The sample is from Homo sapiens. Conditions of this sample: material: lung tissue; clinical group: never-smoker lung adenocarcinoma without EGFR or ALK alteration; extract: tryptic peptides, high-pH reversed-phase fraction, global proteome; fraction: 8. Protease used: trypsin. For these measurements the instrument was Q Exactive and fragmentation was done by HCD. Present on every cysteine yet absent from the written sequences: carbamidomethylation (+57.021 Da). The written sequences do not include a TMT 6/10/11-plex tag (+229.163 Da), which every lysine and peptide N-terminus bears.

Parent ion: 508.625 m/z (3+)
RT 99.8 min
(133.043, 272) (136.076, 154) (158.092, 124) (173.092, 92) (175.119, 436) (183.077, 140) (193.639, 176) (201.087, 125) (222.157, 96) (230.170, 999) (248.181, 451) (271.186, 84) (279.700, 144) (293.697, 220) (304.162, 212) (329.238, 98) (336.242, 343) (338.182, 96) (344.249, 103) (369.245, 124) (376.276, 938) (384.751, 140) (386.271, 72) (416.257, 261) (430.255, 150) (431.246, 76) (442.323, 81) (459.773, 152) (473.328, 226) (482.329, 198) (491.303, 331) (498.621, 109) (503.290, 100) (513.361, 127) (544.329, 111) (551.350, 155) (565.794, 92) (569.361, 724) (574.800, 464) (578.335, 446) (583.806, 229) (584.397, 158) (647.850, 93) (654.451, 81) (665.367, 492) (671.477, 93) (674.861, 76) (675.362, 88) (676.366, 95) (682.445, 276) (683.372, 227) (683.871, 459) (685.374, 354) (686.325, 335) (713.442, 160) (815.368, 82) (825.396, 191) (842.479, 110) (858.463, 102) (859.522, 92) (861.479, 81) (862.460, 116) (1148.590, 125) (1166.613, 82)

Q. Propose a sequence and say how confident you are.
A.
  RISICSSDK [firm]

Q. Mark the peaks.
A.
230.170 → whole tag
376.276 → y(1)
569.361 → b(3)-NH3
665.367 → y(4)
574.800 → b(8) 2+
578.335 → y(3)
491.303 → y(2)
682.445 → b(4)-NH3
133.043 → immonium C(cam)
293.697 → b(3) 2+
482.329 → b(2)-NH3
825.396 → y(5)
193.639 → b(1) 2+
430.255 → b(5) 2+
1148.590 → b(8)
842.479 → b(5)-NH3
565.794 → b(8)-H2O 2+
386.271 → b(1)

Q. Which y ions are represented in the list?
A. y1, y2, y3, y4 and y5.

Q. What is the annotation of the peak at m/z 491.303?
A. The peak at m/z 491.303 is the ion y(2), which here means the last 2 residues (DK), charge 1+.